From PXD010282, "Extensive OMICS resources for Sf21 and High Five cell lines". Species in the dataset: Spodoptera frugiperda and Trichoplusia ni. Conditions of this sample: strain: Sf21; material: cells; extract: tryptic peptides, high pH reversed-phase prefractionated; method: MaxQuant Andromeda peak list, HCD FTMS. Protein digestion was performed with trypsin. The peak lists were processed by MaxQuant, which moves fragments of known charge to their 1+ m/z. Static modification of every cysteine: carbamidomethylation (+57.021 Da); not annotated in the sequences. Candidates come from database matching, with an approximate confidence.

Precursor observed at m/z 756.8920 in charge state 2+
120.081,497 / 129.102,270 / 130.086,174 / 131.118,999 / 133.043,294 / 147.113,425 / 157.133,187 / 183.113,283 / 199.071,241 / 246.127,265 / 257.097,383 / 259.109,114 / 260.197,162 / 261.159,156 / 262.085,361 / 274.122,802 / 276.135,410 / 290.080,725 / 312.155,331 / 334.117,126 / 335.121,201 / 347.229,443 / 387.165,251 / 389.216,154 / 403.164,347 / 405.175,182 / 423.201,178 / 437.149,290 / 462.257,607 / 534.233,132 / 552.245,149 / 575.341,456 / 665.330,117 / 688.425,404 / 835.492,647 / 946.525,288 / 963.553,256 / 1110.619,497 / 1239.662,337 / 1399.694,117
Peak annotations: 120.081 = immonium F; 129.102 = y1-H2O; 130.086 = y1-NH3; 133.043 = immonium C(cam); 147.113 = y1; 246.127 = a2; 260.197 = y2; 261.159 = internal-FL; 262.085 = internal-CE-CO; 274.122 = b2; 276.135 = internal-FQ; 290.080 = internal-CE; 347.229 = y3; 387.165 = internal-EFQ-H2O; 389.216 = internal-QFL; 403.164 = b3; 405.175 = internal-EFQ; 423.201 = internal-FQF; 437.149 = internal-CEF; 462.257 = y4; 552.245 = internal-EFQF; 575.341 = y5; 688.425 = y6; 835.492 = y7; 946.525 = y8-NH3; 963.553 = y8; 1110.619 = y9; 1239.662 = y10; 1399.694 = y11
Peptide call: ICEFQFLIDSLK
Estimated probability: 99%
PTMs: only the fixed ones | Formula: C70H109N15O20S | Precursor error: +0.0 ppm | Explained intensity: 77% | Bond coverage: 11 of 11 | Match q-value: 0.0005 | Precursor neutral mass: 1511.769 Da